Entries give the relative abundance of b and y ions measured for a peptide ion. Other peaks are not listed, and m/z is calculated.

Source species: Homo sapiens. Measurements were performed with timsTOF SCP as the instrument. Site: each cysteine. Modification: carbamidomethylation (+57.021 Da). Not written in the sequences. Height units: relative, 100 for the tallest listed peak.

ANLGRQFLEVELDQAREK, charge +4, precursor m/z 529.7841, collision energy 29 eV
373.693 53 y(6)++
430.235 58 y(7)++
432.257 8 y(3)
494.757 38 y(8)++
503.294 41 y(4)
512.294 50 b(5)
544.291 91 y(9)++
608.812 100 y(10)++
629.333 68 b(11)++
631.352 64 y(5)
640.353 28 b(6)
665.354 50 y(11)++
746.379 65 y(6)
807.418 56 b(14)++
859.463 38 y(7)
1087.574 17 y(9)

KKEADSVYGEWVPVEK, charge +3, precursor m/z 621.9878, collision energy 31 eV
257.197 41 b(2)
276.155 32 y(2)
375.224 47 y(3)
379.216 19 y(6)++
379.706 41 b(7)++
386.240 18 b(3)
457.277 23 b(4)
461.237 23 b(8)++
472.248 51 y(8)++
472.277 100 y(4)
489.748 34 b(9)++
553.779 36 y(9)++
554.269 45 b(10)++
571.345 44 y(5)
572.304 15 b(5)
647.309 33 b(11)++
659.336 14 b(6)
757.424 30 y(6)
758.404 34 b(7)
886.467 26 y(7)
943.488 32 y(8)
1106.552 24 y(9)
1107.532 5 b(10)

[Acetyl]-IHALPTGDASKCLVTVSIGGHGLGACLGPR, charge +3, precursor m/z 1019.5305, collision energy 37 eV
272.172 69 y(2)
329.193 46 y(3)
675.382 100 b(6)
843.451 50 y(8)
1107.570 57 b(22)++
1191.604 47 y(24)++
1192.623 28 b(24)++

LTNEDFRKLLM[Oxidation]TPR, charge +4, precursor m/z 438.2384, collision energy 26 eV
272.172 86 y(2)
373.219 58 y(3)
438.714 68 b(7)++
458.225 43 b(4)
520.255 50 y(4)
589.347 38 y(9)++
633.339 89 y(5)
646.861 62 y(10)++
711.382 100 y(11)++

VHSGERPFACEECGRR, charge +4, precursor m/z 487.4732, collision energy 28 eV
237.135 40 b(2)
388.242 34 y(3)
403.682 60 y(6)++
519.216 55 y(8)++
548.272 45 y(4)
571.264 45 b(10)++
592.750 100 y(9)++
641.277 56 y(10)++
666.332 46 b(6)
677.315 38 y(5)
806.357 18 y(6)
808.833 15 b(14)++
812.359 32 y(13)++

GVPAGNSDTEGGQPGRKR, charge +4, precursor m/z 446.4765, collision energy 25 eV
303.214 19 y(2)
307.198 37 y(5)++
399.738 42 y(7)++
428.249 100 y(8)++
492.770 33 y(9)++
543.294 42 y(10)++
583.283 32 b(7)
600.808 24 y(11)++
613.389 32 y(5)
729.856 29 y(14)++
741.448 12 y(6)
765.374 5 y(15)++
985.422 17 b(11)

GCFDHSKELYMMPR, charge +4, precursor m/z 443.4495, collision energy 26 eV
272.172 100 y(2)
403.212 69 y(3)
534.253 68 y(4)
697.316 44 y(5)
961.383 21 b(8)

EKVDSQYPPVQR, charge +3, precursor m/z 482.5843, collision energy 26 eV
250.153 15 y(4)++
258.145 26 b(2)
298.679 51 y(5)++
303.178 14 y(2)
357.213 9 b(3)
402.246 19 y(3)
444.240 22 y(7)++
472.240 23 b(4)
499.299 66 y(4)
559.272 14 b(5)
596.352 100 y(5)
687.331 20 b(6)
759.415 11 y(6)
850.394 15 b(7)

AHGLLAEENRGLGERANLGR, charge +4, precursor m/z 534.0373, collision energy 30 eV
209.103 86 b(2)
232.140 31 y(2)
266.125 67 b(3)
282.169 12 b(6)++
343.706 100 y(6)++
345.224 61 y(3)
379.209 37 b(4)
436.738 73 y(8)++
459.267 84 y(4)
492.293 57 b(5)
493.281 60 y(9)++
521.791 75 y(10)++
530.305 66 y(5)
563.330 59 b(6)
656.863 60 y(12)++
686.406 36 y(6)
692.373 57 b(7)
721.385 38 y(13)++
785.906 28 y(14)++
802.419 57 b(15)++
815.448 31 y(7)
821.415 54 b(8)
821.424 55 y(15)++

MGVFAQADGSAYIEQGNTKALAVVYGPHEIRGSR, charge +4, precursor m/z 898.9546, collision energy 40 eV
288.138 49 b(3)
435.206 50 b(4)
476.260 37 y(8)++
504.770 100 y(9)++
506.243 86 b(5)
586.302 45 y(10)++
588.358 39 y(5)
634.302 27 b(6)
635.836 73 y(11)++
685.370 33 y(12)++
705.339 53 b(7)
720.889 77 y(13)++
777.431 70 y(14)++
812.950 60 y(15)++
820.366 67 b(8)
877.387 17 b(9)
927.521 24 y(17)++
951.512 24 y(8)
1013.053 61 y(19)++
1020.478 30 b(20)++
1198.146 41 y(22)++
1279.677 20 y(23)++
1559.769 8 b(30)++